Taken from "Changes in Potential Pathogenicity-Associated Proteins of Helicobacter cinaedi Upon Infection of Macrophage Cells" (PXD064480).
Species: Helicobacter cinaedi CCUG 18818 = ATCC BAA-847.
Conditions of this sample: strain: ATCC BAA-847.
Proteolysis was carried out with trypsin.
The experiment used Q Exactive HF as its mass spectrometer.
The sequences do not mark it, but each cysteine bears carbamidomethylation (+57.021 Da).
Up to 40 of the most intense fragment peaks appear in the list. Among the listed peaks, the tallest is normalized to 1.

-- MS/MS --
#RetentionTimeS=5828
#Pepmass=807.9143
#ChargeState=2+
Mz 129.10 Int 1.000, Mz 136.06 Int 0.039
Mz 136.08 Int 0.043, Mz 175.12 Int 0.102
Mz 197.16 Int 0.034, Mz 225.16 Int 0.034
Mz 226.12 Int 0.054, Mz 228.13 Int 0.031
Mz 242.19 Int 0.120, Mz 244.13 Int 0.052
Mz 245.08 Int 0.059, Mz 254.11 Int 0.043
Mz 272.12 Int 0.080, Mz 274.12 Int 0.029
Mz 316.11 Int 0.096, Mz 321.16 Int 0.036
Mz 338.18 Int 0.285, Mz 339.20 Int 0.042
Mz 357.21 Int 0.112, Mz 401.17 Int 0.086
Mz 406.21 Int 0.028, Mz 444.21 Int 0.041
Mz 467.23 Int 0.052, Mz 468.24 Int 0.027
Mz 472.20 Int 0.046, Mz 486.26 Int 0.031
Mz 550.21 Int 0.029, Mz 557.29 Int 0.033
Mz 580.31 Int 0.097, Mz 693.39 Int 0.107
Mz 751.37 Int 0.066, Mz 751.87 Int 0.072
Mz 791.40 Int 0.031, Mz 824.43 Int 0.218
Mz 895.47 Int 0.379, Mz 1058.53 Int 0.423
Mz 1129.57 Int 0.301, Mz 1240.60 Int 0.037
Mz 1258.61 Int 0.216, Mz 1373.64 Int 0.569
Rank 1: LKDEAYAMILEYR (0.99)
Precursor error: +1.1 ppm; Bond coverage: 12 of 12; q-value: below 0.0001; Protein match: DUF465 domain-containing protein (HCBAA847_2110, A0AAI8QHS5); Organism: Helicobacter cinaedi
Peak labels:
ion	m/z
Y immonium	136.08
y(1)	175.12
b(2)-17	225.16
b(2)	242.19
KD internal	244.13
DE internal	245.08
DEA internal	316.11
y(2)-17	321.16
y(2)	338.18
b(3)	357.21
KDEA internal	444.21
y(3)	467.23
b(4)	486.26
b(5)	557.29
y(4)	580.31
y(5)	693.39
y(12)^2	751.37
y(12)^2+i	751.87
b(7)	791.40
y(6)	824.43
y(7)	895.47
y(8)	1058.53
y(9)	1129.57
y(10)-18	1240.60
y(10)	1258.61
y(11)	1373.64